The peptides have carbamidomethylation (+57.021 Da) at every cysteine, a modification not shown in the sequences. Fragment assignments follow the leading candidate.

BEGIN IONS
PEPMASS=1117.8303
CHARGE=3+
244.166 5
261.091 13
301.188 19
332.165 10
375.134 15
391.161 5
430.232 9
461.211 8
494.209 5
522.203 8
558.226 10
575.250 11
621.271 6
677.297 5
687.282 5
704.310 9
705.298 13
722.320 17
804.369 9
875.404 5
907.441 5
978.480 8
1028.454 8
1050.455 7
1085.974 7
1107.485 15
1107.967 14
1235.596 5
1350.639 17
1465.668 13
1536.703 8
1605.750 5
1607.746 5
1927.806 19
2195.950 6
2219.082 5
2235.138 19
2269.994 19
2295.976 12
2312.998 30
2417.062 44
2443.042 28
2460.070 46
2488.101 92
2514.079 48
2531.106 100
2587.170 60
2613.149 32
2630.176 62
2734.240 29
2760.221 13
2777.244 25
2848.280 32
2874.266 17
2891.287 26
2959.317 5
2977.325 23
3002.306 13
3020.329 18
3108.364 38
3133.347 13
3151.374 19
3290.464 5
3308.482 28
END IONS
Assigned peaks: nothing assigned
Suggested sequence: unassigned
Measured neutral mass: 3350.469 Da

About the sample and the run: The sample was obtained from Homo sapiens. Enzyme: trypsin. The data come from Orbitrap Exploris 480. Multiply charged fragments may be listed at their singly charged m/z, since the data were charge-deconvoluted.